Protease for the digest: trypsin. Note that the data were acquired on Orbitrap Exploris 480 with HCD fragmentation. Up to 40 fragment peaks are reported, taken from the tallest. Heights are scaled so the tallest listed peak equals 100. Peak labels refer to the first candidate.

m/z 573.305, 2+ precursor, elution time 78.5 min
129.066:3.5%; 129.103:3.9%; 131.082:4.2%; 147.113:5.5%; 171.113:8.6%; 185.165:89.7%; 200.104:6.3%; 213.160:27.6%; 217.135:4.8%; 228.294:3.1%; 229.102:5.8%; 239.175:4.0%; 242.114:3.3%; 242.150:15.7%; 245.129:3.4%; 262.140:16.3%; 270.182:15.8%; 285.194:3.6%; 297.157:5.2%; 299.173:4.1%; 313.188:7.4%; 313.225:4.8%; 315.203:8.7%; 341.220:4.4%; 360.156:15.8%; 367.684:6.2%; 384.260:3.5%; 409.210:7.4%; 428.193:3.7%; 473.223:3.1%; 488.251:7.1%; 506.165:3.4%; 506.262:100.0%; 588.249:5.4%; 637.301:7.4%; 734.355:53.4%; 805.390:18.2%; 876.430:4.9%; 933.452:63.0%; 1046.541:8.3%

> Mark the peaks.
m/z 129.066: int. GA
m/z 129.103: y1-H2O
m/z 147.113: y1
m/z 171.113: int. LG
m/z 185.165: a2
m/z 200.104: int. GAA
m/z 213.160: b2
m/z 217.135: int. PF-CO
m/z 229.102: int. PM
m/z 242.150: int. LGA
m/z 245.129: int. PF
m/z 262.140: y2
m/z 270.182: b3
m/z 297.157: int. GAAP
m/z 313.188: int. LGAA
m/z 313.225: a4
m/z 341.220: b4
m/z 360.156: int. PFD
m/z 367.684: y6(2+)
m/z 409.210: y3
m/z 473.223: int. PMPF
m/z 488.251: y4-H2O
m/z 506.262: y4
m/z 588.249: int. PMPFD
m/z 637.301: y5
m/z 734.355: y6
m/z 805.390: y7
m/z 876.430: y8
m/z 933.452: y9
m/z 1046.541: y10

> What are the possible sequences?
VLGAAPMPFDK
Conf.: 0.99
Close rivals: none found

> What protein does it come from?
Sex-specific storage-protein 2 (SP2, P20613), residues 397 to 407 (not unique: other genes encoding it, 1).

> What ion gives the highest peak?
For m/z 506.262, the assignment is y4: the last 4 residues (PFDK), charge 1+.

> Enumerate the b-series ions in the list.
b2, b3 and b4.